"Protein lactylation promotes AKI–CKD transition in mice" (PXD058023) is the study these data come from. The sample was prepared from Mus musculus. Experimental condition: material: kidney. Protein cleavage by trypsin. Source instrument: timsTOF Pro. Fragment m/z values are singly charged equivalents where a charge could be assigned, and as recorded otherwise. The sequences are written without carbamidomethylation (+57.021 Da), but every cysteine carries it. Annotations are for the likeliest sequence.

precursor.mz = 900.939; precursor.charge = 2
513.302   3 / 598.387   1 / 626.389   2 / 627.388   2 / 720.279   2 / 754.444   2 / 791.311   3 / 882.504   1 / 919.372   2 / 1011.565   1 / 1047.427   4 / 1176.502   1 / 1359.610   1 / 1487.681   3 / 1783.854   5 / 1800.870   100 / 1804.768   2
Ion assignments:
720.279: y_6+
791.311: y_7+ +A
919.372: y_8+ +Q
1047.427: y_9+ +Q
1359.610: y_12+ +ALQ
1487.681: y_13+ +Q
513.302: b_4+
626.389: b_5+ +L
754.444: b_6+ +Q
882.504: b_7+ +Q
598.387: a_5+
1800.870: prec+
Proposed peptides:
* K(lac)IQALQQQADDAEDR, 90%
Chemical formula: C73H121N23O30 | Matched intensity: 91% | Bond coverage: 8 of 14 | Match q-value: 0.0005 | Protein: Tropomyosin alpha-4 chain (Tpm4, Q6IRU2) | Position in protein: 13-27 | Taxon: Mus musculus | Residues the ladder does not order: K1-I2, D10-R15